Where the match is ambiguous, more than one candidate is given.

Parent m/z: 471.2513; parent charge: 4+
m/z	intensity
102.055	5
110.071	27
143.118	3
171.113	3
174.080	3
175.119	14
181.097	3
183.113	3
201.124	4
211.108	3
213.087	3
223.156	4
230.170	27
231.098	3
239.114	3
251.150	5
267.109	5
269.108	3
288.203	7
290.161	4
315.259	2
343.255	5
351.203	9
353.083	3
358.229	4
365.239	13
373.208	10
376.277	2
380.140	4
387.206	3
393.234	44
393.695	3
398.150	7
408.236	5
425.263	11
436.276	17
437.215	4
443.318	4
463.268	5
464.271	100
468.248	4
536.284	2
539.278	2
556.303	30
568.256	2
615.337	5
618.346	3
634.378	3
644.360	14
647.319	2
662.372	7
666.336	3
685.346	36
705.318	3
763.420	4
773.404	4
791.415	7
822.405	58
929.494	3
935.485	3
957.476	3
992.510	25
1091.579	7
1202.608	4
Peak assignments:
102.055  immonium E
110.071  immonium H
143.118  int GL-CO
171.113  int GL
175.119  y(1)
213.087  int TE-H2O
223.156  int LH-CO
230.170  cleaved tag
231.098  int TE
239.114  int HE-CO
251.150  int LH
267.109  int HE
269.108  int MH
288.203  y(2)
365.239  a(1)
380.140  int HEM-H2O
393.234  b(1)
398.150  int HEM
408.236  y(3)-NH3
425.263  y(3)
436.276  a(2)
437.215  int GLHE
464.271  b(2)
468.248  y(7) 2+
539.278  y(4)-NH3
556.303  y(4)
634.378  a(4)
644.360  b(4)-H2O
662.372  b(4)
685.346  y(5)
763.420  a(5)
773.404  b(5)-H2O
791.415  b(5)
822.405  y(6)
929.494  b(7)-H2O
935.485  y(7)
992.510  y(8)
1091.579  y(9)
1202.608  y(10)-H2O
Best hit: (+229.16)-YAPTEVGLHEMHIR [secure, 99%]
Mass error: -0.5 ppm
Bonds covered: 12 of 13
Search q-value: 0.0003
Source protein: Filamin B (FLNB, A0A8C0PEU4)
Position in protein: 1819-1832
Protein's organism: Canis lupus
Residues whose order the peaks leave open: P3-T4

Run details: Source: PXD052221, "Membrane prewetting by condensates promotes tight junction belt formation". Sample species: Canis lupus familiaris. Experimental condition: strain: MDCK-II. The peptides result from digestion with trypsin. Recorded on Orbitrap Fusion Lumos.